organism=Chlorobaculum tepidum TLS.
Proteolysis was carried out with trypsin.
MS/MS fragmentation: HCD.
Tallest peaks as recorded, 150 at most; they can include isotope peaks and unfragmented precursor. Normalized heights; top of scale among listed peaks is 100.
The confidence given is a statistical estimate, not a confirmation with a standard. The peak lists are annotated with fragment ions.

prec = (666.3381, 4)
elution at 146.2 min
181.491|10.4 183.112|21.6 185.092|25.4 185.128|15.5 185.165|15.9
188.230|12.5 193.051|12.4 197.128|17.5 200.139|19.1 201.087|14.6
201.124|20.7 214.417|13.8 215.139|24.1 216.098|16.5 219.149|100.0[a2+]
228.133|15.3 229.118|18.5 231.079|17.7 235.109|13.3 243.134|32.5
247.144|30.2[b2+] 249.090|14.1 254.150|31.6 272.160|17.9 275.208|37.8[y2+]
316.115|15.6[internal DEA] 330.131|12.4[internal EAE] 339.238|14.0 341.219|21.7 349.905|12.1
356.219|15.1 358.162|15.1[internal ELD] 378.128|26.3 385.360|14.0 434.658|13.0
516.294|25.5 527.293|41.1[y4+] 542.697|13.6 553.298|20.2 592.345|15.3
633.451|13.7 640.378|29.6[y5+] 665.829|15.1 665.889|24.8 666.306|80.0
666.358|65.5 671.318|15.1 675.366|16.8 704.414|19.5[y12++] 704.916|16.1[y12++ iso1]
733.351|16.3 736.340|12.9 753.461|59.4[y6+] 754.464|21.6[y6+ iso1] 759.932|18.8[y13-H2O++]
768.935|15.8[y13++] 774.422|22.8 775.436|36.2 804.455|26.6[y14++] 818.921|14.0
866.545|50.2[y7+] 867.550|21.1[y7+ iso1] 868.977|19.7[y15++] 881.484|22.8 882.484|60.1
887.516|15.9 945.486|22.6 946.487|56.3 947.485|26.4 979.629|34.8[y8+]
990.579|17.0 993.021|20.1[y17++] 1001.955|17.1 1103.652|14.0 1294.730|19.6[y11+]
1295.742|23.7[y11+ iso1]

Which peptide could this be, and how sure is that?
{"FVTNSETM(ox)EAELDEALILIHDKK": "99%"}